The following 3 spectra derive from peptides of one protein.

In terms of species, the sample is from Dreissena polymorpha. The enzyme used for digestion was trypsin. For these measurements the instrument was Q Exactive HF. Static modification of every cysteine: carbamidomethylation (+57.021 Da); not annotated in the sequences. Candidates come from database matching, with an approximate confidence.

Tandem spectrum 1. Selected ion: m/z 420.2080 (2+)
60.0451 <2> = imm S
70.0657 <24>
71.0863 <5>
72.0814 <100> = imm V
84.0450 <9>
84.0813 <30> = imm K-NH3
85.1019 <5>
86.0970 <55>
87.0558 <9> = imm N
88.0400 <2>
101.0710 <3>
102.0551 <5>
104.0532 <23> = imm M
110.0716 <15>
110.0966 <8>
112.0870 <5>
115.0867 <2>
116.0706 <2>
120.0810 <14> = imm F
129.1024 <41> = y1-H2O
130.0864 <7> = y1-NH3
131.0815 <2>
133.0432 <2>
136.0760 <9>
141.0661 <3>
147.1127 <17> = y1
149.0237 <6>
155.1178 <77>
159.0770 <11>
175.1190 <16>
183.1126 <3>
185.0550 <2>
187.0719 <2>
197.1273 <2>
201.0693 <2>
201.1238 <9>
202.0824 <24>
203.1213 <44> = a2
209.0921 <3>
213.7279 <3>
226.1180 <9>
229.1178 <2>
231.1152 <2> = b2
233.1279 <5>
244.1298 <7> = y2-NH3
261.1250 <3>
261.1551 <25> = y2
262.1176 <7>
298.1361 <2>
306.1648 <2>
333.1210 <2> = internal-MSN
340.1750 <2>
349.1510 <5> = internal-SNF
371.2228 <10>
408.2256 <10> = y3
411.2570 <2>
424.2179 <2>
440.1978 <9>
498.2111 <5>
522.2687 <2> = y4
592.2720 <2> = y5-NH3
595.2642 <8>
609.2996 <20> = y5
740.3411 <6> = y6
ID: VMSNFNK
Est. probability: 99%

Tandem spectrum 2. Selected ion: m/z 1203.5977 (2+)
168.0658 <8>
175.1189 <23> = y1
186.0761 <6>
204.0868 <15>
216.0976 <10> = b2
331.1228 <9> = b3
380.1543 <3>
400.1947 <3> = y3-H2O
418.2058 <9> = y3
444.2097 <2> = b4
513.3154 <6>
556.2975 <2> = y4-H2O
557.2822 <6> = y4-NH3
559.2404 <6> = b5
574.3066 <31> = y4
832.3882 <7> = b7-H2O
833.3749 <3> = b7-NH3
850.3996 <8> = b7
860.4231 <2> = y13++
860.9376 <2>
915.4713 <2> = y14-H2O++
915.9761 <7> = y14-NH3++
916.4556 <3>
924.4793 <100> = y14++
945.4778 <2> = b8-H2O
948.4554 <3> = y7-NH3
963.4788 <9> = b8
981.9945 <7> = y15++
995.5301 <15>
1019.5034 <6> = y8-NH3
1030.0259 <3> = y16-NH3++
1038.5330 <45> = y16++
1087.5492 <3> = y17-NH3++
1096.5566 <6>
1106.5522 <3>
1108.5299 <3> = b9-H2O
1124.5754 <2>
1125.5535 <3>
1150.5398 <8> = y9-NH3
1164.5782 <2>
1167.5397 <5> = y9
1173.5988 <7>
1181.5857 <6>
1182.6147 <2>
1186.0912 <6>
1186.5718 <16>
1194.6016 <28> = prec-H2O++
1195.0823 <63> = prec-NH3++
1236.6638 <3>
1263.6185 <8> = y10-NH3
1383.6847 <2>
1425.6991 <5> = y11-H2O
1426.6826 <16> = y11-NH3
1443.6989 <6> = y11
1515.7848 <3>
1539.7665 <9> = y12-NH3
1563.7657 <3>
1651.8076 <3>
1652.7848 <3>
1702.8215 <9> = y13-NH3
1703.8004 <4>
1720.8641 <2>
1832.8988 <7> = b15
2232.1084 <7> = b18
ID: NTDIDKYIYLMALYDRNER
Est. probability: 99%

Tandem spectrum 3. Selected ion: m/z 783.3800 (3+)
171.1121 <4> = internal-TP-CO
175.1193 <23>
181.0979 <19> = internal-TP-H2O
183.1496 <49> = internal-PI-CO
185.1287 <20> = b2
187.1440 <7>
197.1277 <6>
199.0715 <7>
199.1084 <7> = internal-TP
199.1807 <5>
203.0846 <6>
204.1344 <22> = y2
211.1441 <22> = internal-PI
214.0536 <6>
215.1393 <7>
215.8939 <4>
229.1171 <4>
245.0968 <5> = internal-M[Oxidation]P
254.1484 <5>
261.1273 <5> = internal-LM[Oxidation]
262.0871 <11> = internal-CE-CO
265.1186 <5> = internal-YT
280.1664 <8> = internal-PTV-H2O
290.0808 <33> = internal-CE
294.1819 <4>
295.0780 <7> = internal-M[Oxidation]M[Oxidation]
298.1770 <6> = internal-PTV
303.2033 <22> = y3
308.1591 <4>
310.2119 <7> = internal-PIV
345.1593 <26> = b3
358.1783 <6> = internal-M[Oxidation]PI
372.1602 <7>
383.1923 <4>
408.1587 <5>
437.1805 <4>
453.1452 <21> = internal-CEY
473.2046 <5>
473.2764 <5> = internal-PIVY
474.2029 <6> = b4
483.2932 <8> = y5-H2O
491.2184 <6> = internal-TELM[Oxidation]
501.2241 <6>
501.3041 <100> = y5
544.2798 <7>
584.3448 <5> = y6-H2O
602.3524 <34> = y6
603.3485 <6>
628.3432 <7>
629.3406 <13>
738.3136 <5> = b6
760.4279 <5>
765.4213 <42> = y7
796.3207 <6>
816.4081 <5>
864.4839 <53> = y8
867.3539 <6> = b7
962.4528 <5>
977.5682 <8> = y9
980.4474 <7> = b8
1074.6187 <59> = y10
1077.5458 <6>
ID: ALCEYTELM[Oxidation]M[Oxidation]PIVYTPTVGK
Est. probability: 99%

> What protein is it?
Malic enzyme N-terminal domain-containing protein (DPMN_050876, A0A9D4CID9).

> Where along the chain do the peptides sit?
VMSNFNK (21-27), NTDIDKYIYLMALYDRNER (29-47), ALCEYTELMMPIVYTPTVGK (52-71).

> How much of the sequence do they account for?
Sequence coverage: 46/84 residues, 55%.